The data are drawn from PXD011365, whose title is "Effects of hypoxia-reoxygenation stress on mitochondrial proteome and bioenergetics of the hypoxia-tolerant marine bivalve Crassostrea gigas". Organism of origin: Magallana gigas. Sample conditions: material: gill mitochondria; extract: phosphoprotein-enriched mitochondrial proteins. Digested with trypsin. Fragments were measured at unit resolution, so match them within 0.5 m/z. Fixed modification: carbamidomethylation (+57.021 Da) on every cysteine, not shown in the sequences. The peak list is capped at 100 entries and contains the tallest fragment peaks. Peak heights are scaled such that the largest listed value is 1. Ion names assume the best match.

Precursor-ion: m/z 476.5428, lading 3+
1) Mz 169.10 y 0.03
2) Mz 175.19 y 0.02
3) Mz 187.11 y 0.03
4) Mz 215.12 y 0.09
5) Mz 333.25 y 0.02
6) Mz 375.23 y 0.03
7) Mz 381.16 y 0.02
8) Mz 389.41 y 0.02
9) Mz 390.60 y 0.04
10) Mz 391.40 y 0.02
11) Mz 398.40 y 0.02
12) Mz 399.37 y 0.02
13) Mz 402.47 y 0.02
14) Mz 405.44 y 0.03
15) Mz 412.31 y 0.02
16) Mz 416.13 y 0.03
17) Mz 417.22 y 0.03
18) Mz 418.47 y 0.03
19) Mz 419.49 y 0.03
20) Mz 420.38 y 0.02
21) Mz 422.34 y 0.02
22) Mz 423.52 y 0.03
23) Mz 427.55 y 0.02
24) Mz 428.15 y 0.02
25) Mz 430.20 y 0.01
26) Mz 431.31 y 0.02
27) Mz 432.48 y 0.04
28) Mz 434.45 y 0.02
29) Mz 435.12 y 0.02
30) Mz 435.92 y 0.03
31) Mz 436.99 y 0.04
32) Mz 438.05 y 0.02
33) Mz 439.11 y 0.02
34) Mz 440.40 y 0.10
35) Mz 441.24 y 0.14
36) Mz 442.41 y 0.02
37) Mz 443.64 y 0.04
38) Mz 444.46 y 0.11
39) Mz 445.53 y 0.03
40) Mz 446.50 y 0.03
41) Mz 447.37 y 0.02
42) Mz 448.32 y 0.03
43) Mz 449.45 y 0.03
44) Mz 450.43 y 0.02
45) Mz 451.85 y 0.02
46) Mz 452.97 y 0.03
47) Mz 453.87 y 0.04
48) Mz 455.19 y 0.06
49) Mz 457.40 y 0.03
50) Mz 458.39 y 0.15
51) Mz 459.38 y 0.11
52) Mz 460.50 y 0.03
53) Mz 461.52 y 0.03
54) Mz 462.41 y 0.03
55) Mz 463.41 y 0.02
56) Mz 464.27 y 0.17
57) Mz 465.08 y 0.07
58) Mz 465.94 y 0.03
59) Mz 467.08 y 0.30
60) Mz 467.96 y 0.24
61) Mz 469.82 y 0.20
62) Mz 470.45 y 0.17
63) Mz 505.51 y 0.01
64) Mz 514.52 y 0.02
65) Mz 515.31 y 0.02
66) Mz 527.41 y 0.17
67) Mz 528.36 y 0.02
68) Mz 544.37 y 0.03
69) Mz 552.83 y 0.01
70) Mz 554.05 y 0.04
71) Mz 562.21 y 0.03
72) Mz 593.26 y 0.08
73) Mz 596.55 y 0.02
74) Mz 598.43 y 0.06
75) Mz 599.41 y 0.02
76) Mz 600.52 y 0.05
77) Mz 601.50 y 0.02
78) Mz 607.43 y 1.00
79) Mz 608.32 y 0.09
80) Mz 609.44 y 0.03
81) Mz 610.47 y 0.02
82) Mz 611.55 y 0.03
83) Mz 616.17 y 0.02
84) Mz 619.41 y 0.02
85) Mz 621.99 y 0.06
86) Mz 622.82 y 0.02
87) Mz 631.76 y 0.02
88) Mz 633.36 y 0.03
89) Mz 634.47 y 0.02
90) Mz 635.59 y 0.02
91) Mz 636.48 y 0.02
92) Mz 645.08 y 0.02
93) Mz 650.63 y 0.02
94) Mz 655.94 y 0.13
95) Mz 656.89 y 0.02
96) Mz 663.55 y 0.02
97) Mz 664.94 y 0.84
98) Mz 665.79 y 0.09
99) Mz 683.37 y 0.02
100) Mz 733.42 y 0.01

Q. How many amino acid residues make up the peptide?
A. The peptide has 12 residues.

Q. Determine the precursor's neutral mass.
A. Take the m/z, subtract 1.00728, multiply what remains by 3, and you get 1426.607 Da.

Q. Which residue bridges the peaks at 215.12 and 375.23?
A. A difference of 160.11 is observed; it matches cysteine (C) with carbamidomethylation, residue mass 160.03.

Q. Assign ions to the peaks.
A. 215.12 b2, 375.23 b3, 441.24 y7 2+, 527.41 y9 2+, 607.43 y10 2+, 655.94 y11-H2O 2+, 664.94 y11 2+

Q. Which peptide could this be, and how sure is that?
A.
  VDCTASEETCKK 98%

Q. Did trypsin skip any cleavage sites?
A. 1 left uncut: after K11.

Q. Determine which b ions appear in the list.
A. b2 and b3.

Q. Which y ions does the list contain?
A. y7, y9, y10 and y11.